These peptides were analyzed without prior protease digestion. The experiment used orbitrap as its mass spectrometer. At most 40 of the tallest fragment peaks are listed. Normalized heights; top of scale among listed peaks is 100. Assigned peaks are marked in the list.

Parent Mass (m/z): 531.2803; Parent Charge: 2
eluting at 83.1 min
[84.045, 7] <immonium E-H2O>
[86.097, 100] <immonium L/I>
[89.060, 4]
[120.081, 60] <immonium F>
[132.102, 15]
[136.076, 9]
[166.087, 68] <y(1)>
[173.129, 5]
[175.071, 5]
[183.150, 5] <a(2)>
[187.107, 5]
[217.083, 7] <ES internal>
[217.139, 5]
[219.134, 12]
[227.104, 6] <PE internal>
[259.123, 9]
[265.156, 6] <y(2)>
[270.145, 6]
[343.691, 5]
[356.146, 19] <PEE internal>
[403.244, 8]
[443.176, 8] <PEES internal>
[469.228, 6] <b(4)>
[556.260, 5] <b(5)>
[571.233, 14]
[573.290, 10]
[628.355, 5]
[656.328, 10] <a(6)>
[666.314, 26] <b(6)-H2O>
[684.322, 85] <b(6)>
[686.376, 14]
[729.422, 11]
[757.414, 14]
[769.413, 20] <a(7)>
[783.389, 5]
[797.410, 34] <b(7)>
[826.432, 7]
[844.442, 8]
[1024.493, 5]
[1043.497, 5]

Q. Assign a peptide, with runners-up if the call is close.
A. IPEESQLVF (0.99)

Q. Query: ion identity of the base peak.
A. The identity of the m/z 86.097 peak is immonium L/I: the immonium ion of leucine or isoleucine.

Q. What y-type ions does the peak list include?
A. y1 and y2.

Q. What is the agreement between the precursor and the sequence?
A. Theory gives m/z 531.2793; the error is then +1.9 ppm.